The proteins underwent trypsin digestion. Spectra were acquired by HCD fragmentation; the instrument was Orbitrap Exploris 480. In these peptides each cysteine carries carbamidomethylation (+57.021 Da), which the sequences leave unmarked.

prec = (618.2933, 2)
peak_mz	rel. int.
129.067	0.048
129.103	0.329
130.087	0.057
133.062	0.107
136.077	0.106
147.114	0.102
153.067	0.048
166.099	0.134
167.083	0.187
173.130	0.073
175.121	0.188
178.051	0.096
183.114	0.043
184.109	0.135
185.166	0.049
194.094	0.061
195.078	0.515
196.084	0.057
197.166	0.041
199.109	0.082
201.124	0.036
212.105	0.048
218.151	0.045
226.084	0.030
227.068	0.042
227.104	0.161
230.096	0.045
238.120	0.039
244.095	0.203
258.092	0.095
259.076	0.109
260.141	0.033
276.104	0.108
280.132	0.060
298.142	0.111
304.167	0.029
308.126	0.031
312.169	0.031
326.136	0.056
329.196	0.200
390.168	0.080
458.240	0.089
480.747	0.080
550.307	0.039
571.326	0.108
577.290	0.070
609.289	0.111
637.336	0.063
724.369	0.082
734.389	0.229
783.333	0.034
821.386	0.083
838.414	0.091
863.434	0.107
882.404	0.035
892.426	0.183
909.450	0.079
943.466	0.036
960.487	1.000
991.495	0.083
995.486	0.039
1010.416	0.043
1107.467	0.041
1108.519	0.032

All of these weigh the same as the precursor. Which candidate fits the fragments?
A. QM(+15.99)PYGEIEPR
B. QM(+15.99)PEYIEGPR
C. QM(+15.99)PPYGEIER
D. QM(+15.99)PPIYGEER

Choice B (QM(+15.99)PEYIEGPR). For the b and y ions, the match counts are 5 for A, 9 for B, 6 for C and 6 for D.

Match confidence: 99%
Peak identities: 136.077 = immonium Y, 175.121 = y(1), 212.105 = b(2)-64, 258.092 = b(2)-18, 259.076 = b(2)-17, 276.104 = b(2), 312.169 = y(3)-17, 329.196 = y(3), 390.168 = int PEY, 458.240 = y(4), 480.747 = y(8)(2+), 571.326 = y(5), 609.289 = prec-18(2+), 734.389 = y(6), 863.434 = y(7), 943.466 = y(8)-17, 960.487 = y(8)